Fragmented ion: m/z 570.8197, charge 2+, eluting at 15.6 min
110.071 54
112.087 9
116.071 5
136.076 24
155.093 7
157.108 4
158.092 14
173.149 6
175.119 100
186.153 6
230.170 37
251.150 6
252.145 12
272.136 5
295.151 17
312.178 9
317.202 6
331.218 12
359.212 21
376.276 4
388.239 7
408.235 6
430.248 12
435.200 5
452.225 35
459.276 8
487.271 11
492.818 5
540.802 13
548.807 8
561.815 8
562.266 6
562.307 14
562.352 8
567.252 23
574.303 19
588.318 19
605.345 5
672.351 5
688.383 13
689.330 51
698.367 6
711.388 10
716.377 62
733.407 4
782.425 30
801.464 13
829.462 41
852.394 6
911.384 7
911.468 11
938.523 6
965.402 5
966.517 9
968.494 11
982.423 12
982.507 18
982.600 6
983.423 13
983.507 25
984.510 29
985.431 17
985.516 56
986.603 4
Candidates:
1) (+229.16)-EAGTQLHR	99%
PTMs: a TMT 6/10/11-plex tag on the N-terminus
Elemental formula: C45[13C]4H82N15[15N]O15
Theoretical neutral mass: 1139.6250 Da
Explained intensity: 53%
Backbone bonds with an ion: 7 of 7
Protein: Peroxisomal sarcosine oxidase (Pipox, Q9D826)
Protein positions: 81-88
Protein's organism: Mus musculus
Measured neutral mass: 1139.625 Da
Order not shown by the fragments: none
Fragment matches:
110.071 54 imm(H)
112.087 9 imm(R-NH3)
116.071 5 ?
136.076 24 ?
155.093 7 ?
157.108 4 y1-H2O
158.092 14 y1-NH3
173.149 6 ?
175.119 100 y1
186.153 6 ?
230.170 37 tag ion
251.150 6 int LH
252.145 12 ?
272.136 5 ?
295.151 17 y2-NH3
312.178 9 y2
317.202 6 ?
331.218 12 a1
359.212 21 b1
376.276 4 ?
388.239 7 ?
408.235 6 y3-NH3
430.248 12 b2
435.200 5 ?
452.225 35 ?
459.276 8 a3
487.271 11 b3
492.818 5 ?
540.802 13 ?
548.807 8 ?
561.815 8 parent-H2O++
562.266 6 ?
562.307 14 parent-NH3++
562.352 8 ?
567.252 23 ?
574.303 19 ?
588.318 19 b4
605.345 5 ?
672.351 5 ?
688.383 13 a5
689.330 51 ?
698.367 6 b5-H2O
711.388 10 y6
716.377 62 b5
733.407 4 ?
782.425 30 y7
801.464 13 a6
829.462 41 b6
852.394 6 ?
911.384 7 ?
911.468 11 ?
938.523 6 a7
965.402 5 ?
966.517 9 b7
968.494 11 ?
982.423 12 ?
982.507 18 ?
982.600 6 ?
983.423 13 ?
983.507 25 ?
984.510 29 ?
985.431 17 ?
985.516 56 ?
986.603 4 ?

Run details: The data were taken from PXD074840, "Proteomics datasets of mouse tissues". organism=Mus musculus. Experimental condition: strain: C57BL/6N; sex: male and female mixed in TMT set. Enzyme used for proteolysis: trypsin. Instrument used: Orbitrap Exploris 240. Fragmentation used: HCD.